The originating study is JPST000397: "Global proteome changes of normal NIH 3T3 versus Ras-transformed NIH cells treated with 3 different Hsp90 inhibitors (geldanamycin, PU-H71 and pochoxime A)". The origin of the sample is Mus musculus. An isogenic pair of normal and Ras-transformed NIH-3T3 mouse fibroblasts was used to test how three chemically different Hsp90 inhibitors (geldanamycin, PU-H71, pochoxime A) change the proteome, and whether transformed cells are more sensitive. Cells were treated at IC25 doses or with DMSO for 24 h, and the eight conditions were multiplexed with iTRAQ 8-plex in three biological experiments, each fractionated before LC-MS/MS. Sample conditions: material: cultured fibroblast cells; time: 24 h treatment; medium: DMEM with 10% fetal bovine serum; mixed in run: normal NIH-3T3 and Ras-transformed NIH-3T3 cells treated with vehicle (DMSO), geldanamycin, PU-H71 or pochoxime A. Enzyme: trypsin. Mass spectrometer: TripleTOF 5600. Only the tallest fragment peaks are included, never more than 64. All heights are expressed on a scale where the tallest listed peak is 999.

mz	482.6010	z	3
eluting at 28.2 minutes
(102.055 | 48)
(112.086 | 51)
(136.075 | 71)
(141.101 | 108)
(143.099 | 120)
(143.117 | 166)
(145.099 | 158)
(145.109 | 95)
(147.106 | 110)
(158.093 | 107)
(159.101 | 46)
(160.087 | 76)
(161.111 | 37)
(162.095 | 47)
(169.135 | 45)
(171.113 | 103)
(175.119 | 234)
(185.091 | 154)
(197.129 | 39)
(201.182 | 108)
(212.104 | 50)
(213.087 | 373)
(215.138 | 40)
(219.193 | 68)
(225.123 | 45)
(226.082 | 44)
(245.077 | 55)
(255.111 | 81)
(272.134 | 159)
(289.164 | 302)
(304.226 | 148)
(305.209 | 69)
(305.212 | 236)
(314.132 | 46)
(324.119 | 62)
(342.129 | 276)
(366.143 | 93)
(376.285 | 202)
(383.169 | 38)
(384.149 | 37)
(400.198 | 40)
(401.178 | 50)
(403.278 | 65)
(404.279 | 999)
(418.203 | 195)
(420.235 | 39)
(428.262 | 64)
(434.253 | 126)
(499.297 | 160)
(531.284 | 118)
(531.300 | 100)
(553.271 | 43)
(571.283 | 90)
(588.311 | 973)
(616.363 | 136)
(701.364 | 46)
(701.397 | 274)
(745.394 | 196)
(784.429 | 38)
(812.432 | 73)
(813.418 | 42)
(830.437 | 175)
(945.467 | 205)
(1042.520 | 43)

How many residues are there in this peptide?
10 residues.

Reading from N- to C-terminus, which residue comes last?
Arginine (R).

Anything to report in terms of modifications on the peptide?
Yes, it has an iTRAQ 8-plex tag on the N-terminus.

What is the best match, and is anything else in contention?
(+304.21)-VPDELGLENR - secure

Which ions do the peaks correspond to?
175.119 [y(1) +R] | 289.164 [y(2) +N] | 418.203 [y(3) +E] | 531.284 [y(4) +L] | 588.311 [y(5) +G] | 701.397 [y(6) +L] | 830.437 [y(7) +E] | 945.467 [y(8) +D] | 1042.520 [y(9) +P] | 404.279 [b(1) +(+304.21)-V] | 616.363 [b(3) +PD] | 745.394 [b(4) +E] | 158.093 [y(1)-NH3] | 272.134 [y(2)-NH3] | 400.198 [y(3)-H2O] | 401.178 [y(3)-NH3] | 571.283 [y(5)-NH3] | 812.432 [y(7)-H2O] | 813.418 [y(7)-NH3] | 376.285 [a(1)] | 143.117 [int(LG-CO)] | 171.113 [int(LG)] | 185.091 [int(PD-CO)] | 213.087 [int(PD)] | 245.077 [int(DE)] | 324.119 [int(PDE-H2O)] | 342.129 [int(PDE)] | 102.055 [Imm-E] | 112.086 [Imm-R-NH3] | 305.212 [whole tag]